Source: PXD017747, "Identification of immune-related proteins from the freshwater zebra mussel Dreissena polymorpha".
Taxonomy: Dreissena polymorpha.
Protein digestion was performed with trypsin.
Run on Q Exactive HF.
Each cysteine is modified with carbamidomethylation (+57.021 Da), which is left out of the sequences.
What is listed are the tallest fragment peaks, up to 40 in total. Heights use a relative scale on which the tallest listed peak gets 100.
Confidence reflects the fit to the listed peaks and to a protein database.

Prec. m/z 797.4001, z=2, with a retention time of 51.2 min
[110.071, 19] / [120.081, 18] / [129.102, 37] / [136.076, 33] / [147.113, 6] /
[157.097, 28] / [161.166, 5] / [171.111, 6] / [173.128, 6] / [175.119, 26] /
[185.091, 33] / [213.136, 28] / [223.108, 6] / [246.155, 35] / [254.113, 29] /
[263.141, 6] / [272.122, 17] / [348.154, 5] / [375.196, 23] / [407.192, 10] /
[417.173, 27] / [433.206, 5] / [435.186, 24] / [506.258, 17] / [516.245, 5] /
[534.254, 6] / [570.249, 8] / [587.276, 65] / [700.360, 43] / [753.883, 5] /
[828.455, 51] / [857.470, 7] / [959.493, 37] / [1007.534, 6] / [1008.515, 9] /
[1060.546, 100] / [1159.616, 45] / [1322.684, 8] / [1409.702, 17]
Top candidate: SPSYVTMKLPDEAR, probability 0.99
Mods: none
Formula: C69H112N18O23S
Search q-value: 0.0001
Measured neutral mass: 1592.786 Da
Peak identities: 136.076 = imm(Y); 157.097 = a2; 175.119 = y1; 185.091 = b2; 246.155 = y2; 254.113 = b3-H2O; 272.122 = b3; 348.154 = int PSY; 375.196 = y3; 407.192 = a4; 417.173 = b4-H2O; 435.186 = b4; 506.258 = a5; 516.245 = b5-H2O; 534.254 = b5; 570.249 = y5-NH3; 587.276 = y5; 700.360 = y6; 753.883 = y13^2; 828.455 = y7; 959.493 = y8; 1060.546 = y9; 1159.616 = y10; 1322.684 = y11; 1409.702 = y12